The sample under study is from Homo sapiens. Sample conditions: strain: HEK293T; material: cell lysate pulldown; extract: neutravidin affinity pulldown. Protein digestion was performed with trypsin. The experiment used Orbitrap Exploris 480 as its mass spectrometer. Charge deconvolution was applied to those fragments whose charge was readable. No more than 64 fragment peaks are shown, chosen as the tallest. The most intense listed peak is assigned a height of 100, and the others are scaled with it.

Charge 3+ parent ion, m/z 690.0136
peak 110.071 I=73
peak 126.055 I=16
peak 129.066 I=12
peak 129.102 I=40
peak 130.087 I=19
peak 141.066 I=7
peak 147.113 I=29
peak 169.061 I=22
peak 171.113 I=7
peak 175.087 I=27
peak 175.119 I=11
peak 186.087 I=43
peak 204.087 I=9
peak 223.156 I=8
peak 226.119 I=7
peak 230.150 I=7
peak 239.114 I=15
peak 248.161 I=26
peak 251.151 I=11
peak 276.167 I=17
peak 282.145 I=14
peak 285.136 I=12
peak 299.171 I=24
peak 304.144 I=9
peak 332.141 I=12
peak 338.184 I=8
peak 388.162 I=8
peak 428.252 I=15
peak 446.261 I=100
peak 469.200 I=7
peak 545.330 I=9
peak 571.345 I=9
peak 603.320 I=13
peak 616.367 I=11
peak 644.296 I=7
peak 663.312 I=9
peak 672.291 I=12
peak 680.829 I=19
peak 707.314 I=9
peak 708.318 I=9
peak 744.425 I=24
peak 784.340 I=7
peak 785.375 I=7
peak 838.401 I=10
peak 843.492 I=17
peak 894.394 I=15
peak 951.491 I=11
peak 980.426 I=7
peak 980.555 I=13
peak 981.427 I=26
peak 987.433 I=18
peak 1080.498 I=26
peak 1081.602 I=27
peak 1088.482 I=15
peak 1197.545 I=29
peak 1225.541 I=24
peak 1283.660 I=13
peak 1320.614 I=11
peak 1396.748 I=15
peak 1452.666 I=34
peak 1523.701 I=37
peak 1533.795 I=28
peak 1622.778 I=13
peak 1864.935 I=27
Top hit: GQW(ox)FHISDTHVQAVPTTK (very likely, 90%)
Modified residues: oxidation on W3; Molecular formula: C93H138N26O28; Calculated mass: 2067.0174 Da; Precursor error: +0.8 ppm; Intensity explained: 72%; Bonds covered: 14 of 17; Protein match: Ubiquitin carboxyl-terminal hydrolase 16 (USP16, Q9Y5T5)
Labelled peaks: y1 147.11, y2 248.16, y4 446.26, y5 545.33, y6 616.37, y7 744.43, y8 843.49, y9 980.56, y10 1081.60, y12 1283.66, y13 1396.75, y14 1533.80, b2 186.09, b3 388.16, b5 672.29, b6 785.38, b8 987.43, b9 1088.48, b10 1225.54, b12 1452.67, b13 1523.70, b14 1622.78, y1-H2O 129.10, y1-NH3 130.09, y2-H2O 230.15, y4-H2O 428.25, y16-H2O 1864.94, b2-NH3 169.06, a5 644.30, a10 1197.55, internal AV 171.11, internal HI-CO 223.16, internal TH 239.11, internal HI 251.15, internal FH 285.14, internal VQA 299.17, internal HIS 338.18, immonium H 110.07